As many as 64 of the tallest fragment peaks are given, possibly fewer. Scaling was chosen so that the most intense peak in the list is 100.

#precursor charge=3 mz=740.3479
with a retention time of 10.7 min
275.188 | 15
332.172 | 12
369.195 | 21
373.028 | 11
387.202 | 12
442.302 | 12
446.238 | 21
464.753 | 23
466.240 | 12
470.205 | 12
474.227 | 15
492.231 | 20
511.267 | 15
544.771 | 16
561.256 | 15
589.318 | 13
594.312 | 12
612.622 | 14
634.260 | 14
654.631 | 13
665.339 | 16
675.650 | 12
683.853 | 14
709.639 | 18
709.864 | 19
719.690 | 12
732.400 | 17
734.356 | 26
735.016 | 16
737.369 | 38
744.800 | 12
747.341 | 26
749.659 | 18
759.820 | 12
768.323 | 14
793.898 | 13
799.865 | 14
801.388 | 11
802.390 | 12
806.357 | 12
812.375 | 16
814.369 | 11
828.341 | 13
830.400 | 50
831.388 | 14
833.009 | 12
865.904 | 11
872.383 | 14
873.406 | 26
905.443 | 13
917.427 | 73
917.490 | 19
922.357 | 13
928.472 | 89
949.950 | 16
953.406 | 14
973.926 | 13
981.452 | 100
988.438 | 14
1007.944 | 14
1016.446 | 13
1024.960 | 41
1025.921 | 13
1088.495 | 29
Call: [+57.0215]-LSESSGQGSIQC[+57.0215]PVC[+57.0215]LHFR, probability 0.85
Modifications: carbamidomethylation on the N-terminus, carbamidomethylation on C12 and carbamidomethylation on C15
Formula: C92H147N29O31S2
Explained intensity: 37%
Backbone bonds with an ion: 9 of 18
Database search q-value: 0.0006
Species: Mus musculus
Order not fixed by the main ion series: E3-S4, G8-S9, I10-Q11, P13-R19
Interpreted peaks:
| m/z | ion |
|---|---|
| 928.472 | y7+ |
| 464.753 | y7++ |
| 1088.495 | y8+ |
| 544.771 | y8++ |
| 665.339 | y10++ |
| 737.369 | y12++ |
| 801.388 | y13++ |
| 873.406 | y15++ |
| 981.452 | y17++ |
| 1024.960 | y18++ |
| 474.227 | b4+ |
| 561.256 | b5+ |
| 1016.446 | y18-NH3++ |
| 872.383 | b9-H2O+ |
| 734.356 | p-H2O+++ |

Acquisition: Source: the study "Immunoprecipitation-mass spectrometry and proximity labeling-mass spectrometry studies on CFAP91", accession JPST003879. The sample was obtained from Mus musculus. Proteins were proteolysed with trypsin.